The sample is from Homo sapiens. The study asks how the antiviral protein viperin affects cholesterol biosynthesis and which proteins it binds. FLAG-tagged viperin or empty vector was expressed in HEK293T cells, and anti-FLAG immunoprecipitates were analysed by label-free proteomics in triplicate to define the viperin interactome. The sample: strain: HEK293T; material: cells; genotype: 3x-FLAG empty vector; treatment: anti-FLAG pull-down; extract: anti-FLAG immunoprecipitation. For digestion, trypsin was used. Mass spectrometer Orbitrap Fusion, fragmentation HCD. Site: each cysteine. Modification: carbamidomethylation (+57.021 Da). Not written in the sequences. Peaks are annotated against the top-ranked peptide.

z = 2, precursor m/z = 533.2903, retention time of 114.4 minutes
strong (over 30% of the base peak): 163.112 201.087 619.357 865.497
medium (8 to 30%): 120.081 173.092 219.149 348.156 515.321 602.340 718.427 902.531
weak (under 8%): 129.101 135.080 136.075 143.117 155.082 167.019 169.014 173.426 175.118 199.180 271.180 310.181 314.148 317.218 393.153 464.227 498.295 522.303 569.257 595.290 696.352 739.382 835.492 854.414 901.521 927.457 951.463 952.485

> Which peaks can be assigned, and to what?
{"120.081": "immonium F", "173.092": "a2", "175.118": "y1", "201.087": "b2", "271.180": "y2-NH3", "310.181": "y5 2+", "348.156": "b3", "522.303": "y4", "619.357": "y5", "718.427": "y6", "865.497": "y7"}

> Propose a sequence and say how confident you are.
* AEFVPSFLR, probability 0.99